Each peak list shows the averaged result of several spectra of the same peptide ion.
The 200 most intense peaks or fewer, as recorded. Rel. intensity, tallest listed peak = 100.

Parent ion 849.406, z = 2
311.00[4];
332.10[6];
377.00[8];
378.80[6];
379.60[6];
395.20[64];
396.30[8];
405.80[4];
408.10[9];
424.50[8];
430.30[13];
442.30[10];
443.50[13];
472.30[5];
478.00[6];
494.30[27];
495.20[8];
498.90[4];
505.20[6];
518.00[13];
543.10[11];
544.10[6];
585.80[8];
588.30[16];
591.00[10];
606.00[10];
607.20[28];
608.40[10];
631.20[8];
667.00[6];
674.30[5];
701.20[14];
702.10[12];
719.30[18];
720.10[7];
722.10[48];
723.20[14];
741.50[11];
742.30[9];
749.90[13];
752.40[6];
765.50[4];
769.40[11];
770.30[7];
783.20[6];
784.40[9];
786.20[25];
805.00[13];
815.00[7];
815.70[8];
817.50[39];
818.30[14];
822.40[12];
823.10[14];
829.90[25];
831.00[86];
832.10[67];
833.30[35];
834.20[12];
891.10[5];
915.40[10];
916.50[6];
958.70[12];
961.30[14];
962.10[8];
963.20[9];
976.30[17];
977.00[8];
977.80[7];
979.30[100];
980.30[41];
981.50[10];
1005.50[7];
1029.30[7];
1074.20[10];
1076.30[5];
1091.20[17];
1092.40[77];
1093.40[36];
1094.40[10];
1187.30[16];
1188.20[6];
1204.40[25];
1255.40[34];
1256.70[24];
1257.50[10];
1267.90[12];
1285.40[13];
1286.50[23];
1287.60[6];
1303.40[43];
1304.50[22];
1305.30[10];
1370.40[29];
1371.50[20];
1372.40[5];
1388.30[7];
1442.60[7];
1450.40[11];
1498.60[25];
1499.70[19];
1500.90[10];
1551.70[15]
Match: AQGADYLEQDLVM[+15.9949]TK
How sure: 99%
Competing matches: n/a
Explained intensity: 52%; Source protein: Glycerophosphodiester phosphodiesterase, periplasmic (glpQ, P09394); Taxon: Escherichia coli
Peak annotations:
979.30  y(8)
1092.40  y(9)
395.20  y(3)
722.10  y(6)
1303.40  b(12)
980.30  y(8) iso1
1093.40  y(9) iso1
1255.40  y(10)
1370.40  y(11)
607.20  y(5)
494.30  y(4)
1204.40  b(11)
1498.60  y(13)
1286.50  b(12)-NH3
1304.50  b(12) iso1
1371.50  y(11) iso1
1499.70  y(13) iso1
719.30  b(7)
976.30  b(9)
1091.20  b(10)
1187.30  b(11)-NH3
1551.70  b(14)
701.20  b(7)-H2O
723.20  y(6) iso1
961.30  y(8)-H2O
1285.40  b(12)-H2O
749.90  y(13)²⁺
1450.40  b(13)
1074.20  b(10)-NH3
606.00  b(6)
377.00  y(3)-H2O
396.30  y(3) iso1
495.20  y(4) iso1
1188.20  b(11)-NH3 iso1
1287.60  b(12)-NH3 iso1
311.00  b(4)-NH3

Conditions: This sample is of Escherichia coli origin. Frag. method: CID. Fragment tolerance: 0.5 m/z.